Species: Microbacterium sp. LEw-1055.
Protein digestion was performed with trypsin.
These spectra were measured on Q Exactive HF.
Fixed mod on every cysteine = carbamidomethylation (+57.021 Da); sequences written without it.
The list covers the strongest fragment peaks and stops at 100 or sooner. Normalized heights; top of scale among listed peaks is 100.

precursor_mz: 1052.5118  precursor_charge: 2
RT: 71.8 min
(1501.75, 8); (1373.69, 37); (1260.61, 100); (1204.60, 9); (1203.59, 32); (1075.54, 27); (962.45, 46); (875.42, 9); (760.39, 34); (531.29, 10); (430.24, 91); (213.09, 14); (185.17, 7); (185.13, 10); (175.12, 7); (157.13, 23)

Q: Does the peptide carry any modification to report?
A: Modifications to report: none.

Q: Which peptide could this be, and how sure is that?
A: ALDDSTQLGGALSDASATPASR
ID confidence: very high

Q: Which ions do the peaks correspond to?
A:
ion	m/z
y14	1260.61
y4	430.24
y10	962.45
y15	1373.69
y8	760.39
y13	1203.59
y11	1075.54
a2	157.13
b2	185.13
y5	531.29
y9	875.42
y16	1501.75
y1	175.12

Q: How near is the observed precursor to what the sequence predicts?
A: +0.5 ppm, based on a calculated m/z of 1052.5113.

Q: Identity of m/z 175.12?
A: The peak at m/z 175.12 belongs to y1, i.e. the last residue (R), charge 1+.

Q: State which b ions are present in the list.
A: b2.

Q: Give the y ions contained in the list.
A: y1, y4, y5, y8, y9, y10, y11, y13, y14, y15 and y16.